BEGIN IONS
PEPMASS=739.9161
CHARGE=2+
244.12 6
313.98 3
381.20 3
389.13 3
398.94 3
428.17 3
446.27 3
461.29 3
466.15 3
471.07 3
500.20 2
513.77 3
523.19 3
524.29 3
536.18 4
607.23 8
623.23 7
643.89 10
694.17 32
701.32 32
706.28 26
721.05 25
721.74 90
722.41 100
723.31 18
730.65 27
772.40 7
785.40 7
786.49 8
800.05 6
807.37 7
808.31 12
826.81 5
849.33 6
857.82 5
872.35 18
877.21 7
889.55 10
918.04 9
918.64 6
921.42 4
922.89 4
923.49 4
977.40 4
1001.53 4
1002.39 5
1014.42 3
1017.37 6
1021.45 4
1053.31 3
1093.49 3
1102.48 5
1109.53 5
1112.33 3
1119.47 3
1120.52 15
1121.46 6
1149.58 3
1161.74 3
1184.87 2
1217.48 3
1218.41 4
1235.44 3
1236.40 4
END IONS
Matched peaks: 244.12 -> y2 +PK, 607.23 -> y5 +FTD, 694.17 -> y6 +S, 807.37 -> y7 +L, 977.40 -> y9 +AV, 389.13 -> b4, 785.40 -> b8, 872.35 -> b9 +S, 1120.52 -> b11 +FT, 1001.53 -> b10-H2O, 1102.48 -> b11-H2O, 1217.48 -> b12-H2O, 730.65 -> p-H2O 2+, 1121.46 -> b11 13C
Rank 1: GFIAIAVLSFTDPK - 0.99
PTMs: none | Formula: C71H111N15O19 | Calculated monoisotopic mass: 1477.8181 Da | Intensity explained: 23% | Bonds covered: 7 of 13 | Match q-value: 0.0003 | Source protein: Putative ATP-dependent RNA helicase YLR419W (YLR419W, Q06698) | Residues: 90-103 | Order taken from the database: G1-A4, A6-V7, F10-T11, P13-K14

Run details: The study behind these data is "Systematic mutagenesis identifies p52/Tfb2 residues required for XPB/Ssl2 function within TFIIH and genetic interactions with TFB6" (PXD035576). Sample from Saccharomyces cerevisiae. Recorded for this sample: material: Rad3-protein A immunoprecipitate (TFIIH) from whole-cell extract; medium: CSM minus leucine; extract: IgG pull-down, TEV elution, trypsin digest. Cleaved with trypsin. Mass spectrometer: Orbitrap Eclipse. Expect fragment mass errors of up to 0.5 m/z.